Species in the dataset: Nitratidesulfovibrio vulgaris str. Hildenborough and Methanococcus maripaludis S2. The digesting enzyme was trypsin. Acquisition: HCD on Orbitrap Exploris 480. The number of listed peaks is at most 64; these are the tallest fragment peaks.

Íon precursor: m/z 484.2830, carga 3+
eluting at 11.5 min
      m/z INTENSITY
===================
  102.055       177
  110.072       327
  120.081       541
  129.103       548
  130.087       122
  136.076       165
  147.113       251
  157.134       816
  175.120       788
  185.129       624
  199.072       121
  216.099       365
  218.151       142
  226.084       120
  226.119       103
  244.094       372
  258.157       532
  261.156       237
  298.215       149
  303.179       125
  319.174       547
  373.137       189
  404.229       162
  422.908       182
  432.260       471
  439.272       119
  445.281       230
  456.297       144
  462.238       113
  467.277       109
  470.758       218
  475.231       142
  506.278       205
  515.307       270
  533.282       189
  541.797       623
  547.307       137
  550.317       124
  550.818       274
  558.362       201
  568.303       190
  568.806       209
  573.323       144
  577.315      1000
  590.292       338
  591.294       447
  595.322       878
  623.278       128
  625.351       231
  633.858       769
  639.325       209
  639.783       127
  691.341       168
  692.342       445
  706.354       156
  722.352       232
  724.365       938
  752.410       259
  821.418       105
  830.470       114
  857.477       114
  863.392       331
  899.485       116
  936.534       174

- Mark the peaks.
  y11^2 577.315 | a2 157.134 | y1 175.120 | y12^2 633.858 | b2 185.129 | y10^2 541.797 | y4^2 258.157 | y4 515.307 | y8^2 470.758 | y11-NH3^2 568.806 | y9^2 506.278 | y10-NH3^2 533.282 | y12^3 422.908 | b10 936.534 | b3 298.215 | int. APG 226.119

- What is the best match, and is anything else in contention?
  ALLAAAPGRDPSRR
Estimated probability: 0.99
Further peaks fit a co-eluting peptide: NEEYISGR (2+), giving b2 244.094 | y3 319.174 | b3 373.137 | y4 432.260 | y5 595.322 | y6 724.365